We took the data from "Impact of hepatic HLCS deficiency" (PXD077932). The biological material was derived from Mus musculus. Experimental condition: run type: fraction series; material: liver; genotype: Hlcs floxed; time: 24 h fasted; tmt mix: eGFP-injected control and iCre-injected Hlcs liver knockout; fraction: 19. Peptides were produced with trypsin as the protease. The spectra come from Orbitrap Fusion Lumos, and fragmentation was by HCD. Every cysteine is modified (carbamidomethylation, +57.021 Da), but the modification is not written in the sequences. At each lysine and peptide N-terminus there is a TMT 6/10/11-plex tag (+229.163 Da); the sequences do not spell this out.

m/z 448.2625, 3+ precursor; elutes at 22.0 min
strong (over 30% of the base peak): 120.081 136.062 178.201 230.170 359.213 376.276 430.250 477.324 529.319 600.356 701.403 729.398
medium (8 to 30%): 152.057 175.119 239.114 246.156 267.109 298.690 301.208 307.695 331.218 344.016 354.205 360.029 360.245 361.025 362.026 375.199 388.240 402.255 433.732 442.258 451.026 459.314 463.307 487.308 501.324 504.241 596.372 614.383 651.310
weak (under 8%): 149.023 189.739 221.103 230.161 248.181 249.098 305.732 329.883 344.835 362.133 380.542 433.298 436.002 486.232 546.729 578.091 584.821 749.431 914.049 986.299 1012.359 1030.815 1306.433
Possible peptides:
#1 EAVAEHTK - 99%
Elemental formula: C53[13C]8H101N13[15N]2O18
Precursor error: -0.1 ppm
Share of listed intensity explained: 63%
Cleavages seen: 7 of 7
Protein match: Prolyl endopeptidase-like (Prepl, Q8C167)
Protein's organism: Mus musculus
Stretches of unproven order: none
What each peak is: int(HT-H2O) 221.103; y2-H2O^2+ 230.161; whole tag 230.170; int(HT) 239.114; int(EH-H2O) 249.098; int(EH) 267.109; y3-H2O^2+ 298.690; y3^2+ 307.695; a1 331.218; b1 359.213; y1 376.276; a2 402.255; b2 430.250; b6^2+ 433.732; prec-H2O^3+ 442.258; y2-H2O 459.314; y2 477.324; a3 501.324; b3 529.319; y3-H2O 596.372; b4 600.356; y3 614.383; a5 701.403; b5 729.398